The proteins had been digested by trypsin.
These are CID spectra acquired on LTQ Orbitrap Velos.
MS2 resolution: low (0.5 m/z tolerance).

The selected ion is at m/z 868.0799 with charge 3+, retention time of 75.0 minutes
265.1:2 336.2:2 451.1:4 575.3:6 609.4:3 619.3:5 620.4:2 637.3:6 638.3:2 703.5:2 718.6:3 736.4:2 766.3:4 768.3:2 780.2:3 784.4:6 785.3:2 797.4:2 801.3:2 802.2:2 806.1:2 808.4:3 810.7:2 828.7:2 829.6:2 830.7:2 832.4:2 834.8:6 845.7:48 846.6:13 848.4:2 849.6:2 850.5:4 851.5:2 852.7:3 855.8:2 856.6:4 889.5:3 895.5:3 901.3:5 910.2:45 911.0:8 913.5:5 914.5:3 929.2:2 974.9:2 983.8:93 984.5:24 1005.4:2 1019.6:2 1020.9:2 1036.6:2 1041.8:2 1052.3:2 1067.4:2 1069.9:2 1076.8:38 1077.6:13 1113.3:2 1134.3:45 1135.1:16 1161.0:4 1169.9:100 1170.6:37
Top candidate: TYADWFEPWSSTLEWKPPYAK, probability 99%
Modifications: none
Chemical formula: C127H168N26O34
Calculated mass: 2601.2216 Da
Precursor error: -1.4 ppm
Bonds covered: 9 of 20
Observed mass: 2601.218 Da
Annotation:
265.1 2 unknown
336.2 2 unknown
451.1 4 b(4)
575.3 6 y(5)
609.4 3 unknown
619.3 5 b(5)-H2O
620.4 2 b(5)-H2O+i
637.3 6 b(5)
638.3 2 b(5)+i
703.5 2 y(6)
718.6 3 unknown
736.4 2 unknown
766.3 4 b(6)-H2O
768.3 2 unknown
780.2 3 y(19)³⁺
784.4 6 unknown
785.3 2 unknown
797.4 2 unknown
801.3 2 unknown
802.2 2 unknown
806.1 2 unknown
808.4 3 unknown
810.7 2 unknown
828.7 2 unknown
829.6 2 unknown
830.7 2 unknown
832.4 2 unknown
834.8 6 unknown
845.7 48 y(14)²⁺
846.6 13 unknown
848.4 2 unknown
849.6 2 unknown
850.5 4 unknown
851.5 2 unknown
852.7 3 unknown
855.8 2 unknown
856.6 4 unknown
889.5 3 y(7)
895.5 3 b(7)-H2O
901.3 5 unknown
910.2 45 y(15)²⁺
911.0 8 unknown
913.5 5 b(7)
914.5 3 b(7)+i
929.2 2 unknown
974.9 2 unknown
983.8 93 y(16)²⁺
984.5 24 unknown
1005.4 2 unknown
1019.6 2 unknown
1020.9 2 unknown
1036.6 2 unknown
1041.8 2 unknown
1052.3 2 unknown
1067.4 2 unknown
1069.9 2 unknown
1076.8 38 y(17)²⁺
1077.6 13 unknown
1113.3 2 unknown
1134.3 45 y(18)²⁺
1135.1 16 unknown
1161.0 4 unknown
1169.9 100 y(19)²⁺
1170.6 37 unknown